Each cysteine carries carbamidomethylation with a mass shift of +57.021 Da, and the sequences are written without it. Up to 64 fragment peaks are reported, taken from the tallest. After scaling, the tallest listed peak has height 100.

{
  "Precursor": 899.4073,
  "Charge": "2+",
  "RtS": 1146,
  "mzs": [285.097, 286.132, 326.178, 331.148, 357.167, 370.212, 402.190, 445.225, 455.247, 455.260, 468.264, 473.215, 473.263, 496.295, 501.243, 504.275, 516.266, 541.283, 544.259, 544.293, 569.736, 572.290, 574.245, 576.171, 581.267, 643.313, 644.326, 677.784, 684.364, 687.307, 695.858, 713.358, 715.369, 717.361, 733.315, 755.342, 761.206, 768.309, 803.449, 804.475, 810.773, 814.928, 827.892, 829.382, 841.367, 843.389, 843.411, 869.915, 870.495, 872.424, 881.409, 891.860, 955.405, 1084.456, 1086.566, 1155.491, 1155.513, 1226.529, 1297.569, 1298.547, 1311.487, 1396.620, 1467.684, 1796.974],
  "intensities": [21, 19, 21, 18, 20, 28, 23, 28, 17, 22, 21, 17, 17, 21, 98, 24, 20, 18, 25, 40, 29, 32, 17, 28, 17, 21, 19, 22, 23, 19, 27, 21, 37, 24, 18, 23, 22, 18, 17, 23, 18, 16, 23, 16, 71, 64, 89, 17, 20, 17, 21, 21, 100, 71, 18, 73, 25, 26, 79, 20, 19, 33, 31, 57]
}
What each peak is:
b4 331.148
b6 501.243
a7 544.293
y13-NH3^2 569.736
b7 572.290
b8 643.313
y9 841.367
b10 843.411
y11 955.405
y12 1084.456
y13 1155.491
y14 1226.529
y15 1297.569
y16 1396.620
y17 1467.684
Sequence: GMAAAVAAAEGGSSSSSSSGR
P(correct): 90%
Matched intensity: 42%
Bond coverage: 8 of 20
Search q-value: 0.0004
From protein: Uncharacterized protein (CHLRE_02g076150v5, A0A2K3E074)
Taxon: Chlamydomonas reinhardtii
Precursor neutral mass: 1796.800 Da
Order taken from the database: G1-A4, S13-R21

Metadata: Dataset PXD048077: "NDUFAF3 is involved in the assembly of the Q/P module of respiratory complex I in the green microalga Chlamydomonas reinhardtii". Organism of origin: Chlamydomonas reinhardtii. Conditions of this sample: material: purified mitochondria; extract: immunoprecipitation eluate. Proteins were cut into peptides with trypsin. These spectra were measured on Q Exactive.